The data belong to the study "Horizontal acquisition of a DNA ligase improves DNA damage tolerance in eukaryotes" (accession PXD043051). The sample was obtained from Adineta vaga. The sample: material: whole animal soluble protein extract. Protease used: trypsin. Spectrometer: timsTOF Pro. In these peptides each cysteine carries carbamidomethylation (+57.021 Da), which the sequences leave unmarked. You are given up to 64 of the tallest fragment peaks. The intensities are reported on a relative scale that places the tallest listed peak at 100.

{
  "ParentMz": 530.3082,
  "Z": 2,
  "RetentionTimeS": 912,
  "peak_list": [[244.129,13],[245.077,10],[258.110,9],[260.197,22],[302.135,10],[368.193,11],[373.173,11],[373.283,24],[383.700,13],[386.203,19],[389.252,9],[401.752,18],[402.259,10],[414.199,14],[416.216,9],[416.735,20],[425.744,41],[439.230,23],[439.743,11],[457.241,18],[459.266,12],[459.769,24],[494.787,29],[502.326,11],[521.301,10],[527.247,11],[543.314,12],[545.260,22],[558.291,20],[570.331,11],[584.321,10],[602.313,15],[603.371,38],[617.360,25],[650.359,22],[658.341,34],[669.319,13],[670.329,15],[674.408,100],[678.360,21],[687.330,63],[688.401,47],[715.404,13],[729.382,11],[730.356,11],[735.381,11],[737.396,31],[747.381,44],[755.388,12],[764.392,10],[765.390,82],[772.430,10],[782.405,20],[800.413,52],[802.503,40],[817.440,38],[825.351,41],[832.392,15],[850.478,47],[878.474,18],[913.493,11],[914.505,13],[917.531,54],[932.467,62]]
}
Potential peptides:
- AADKATEILK (prob. 0.99)
Theoretical neutral mass: 1058.5972 Da | Precursor mass error: +4.4 ppm | Bonds covered: 9 of 9 | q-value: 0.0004 | Residues whose order the peaks leave open: none
Assigned peaks:
ion	m/z
internal DK	244.129
b3	258.110
y2	260.197
internal ATE	302.135
b4-18	368.193
y3	373.283
b4	386.203
y7^2+	401.752
internal DKAT	416.216
b5-18	439.230
b5	457.241
y8^2+	459.266
y9^2+	494.787
y4	502.326
precursor-18^2+	521.301
b6	558.291
y5	603.371
b7-18	669.319
y6	674.408
b7	687.330
b8-18	782.405
b8	800.413
y7	802.503
b9	913.493
y8	917.531